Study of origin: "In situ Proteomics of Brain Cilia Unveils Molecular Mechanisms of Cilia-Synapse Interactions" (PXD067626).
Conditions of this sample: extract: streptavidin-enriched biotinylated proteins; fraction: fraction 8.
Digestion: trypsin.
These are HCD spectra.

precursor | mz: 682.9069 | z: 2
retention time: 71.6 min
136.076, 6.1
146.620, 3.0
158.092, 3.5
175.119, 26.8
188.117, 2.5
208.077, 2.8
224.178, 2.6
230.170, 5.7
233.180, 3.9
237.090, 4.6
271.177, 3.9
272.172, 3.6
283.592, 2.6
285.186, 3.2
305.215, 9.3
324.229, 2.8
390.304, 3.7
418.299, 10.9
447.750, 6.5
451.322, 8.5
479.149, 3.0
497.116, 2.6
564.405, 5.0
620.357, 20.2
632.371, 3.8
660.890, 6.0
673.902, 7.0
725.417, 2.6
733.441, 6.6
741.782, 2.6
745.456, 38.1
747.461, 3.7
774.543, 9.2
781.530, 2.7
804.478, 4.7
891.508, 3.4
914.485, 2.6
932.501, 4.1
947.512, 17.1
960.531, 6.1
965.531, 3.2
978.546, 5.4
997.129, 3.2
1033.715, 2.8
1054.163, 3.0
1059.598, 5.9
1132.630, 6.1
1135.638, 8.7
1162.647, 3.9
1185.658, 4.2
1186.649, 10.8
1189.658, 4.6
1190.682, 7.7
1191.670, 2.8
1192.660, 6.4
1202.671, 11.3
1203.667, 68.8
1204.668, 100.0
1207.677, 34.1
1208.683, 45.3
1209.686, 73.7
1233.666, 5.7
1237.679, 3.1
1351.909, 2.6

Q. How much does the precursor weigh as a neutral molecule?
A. It is 1363.799 Da, since (m/z − 1.00728) × 2 gives that value.

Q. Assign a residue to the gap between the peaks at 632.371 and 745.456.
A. Difference 113.085, in line with leucine or isoleucine (L/I) (residue mass 113.084).

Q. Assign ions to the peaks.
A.
* 175.12 = y1 +R
* 632.37 = y6
* 745.46 = y7 +L
* 947.51 = y9 +SD
* 418.30 = b1 +[TMTpro]-I
* 620.36 = b3 +SD
* 733.44 = b4 +L
* 804.48 = b5 +A
* 891.51 = b6 +S
* 978.55 = b7 +S
* 1190.68 = b9 +VL
* 158.09 = y1-NH3
* 271.18 = y2-NH3
* 960.53 = b7-H2O
* 1059.60 = b8-H2O
* 390.30 = a1
* 673.90 = parent-H2O 2+
* 305.22 = tag ion

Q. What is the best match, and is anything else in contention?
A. [TMTpro]-ISDLASSVLR (prob. 0.99)

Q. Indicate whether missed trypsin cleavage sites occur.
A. Missed cleavages: none.

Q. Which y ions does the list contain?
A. y1, y6, y7 and y9.

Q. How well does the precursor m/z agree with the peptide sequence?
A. Expected m/z 682.9071; deviation -0.2 ppm.

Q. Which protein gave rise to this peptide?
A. Aromatic-L-amino-acid decarboxylase (Ddc, O88533), residues 467 to 476.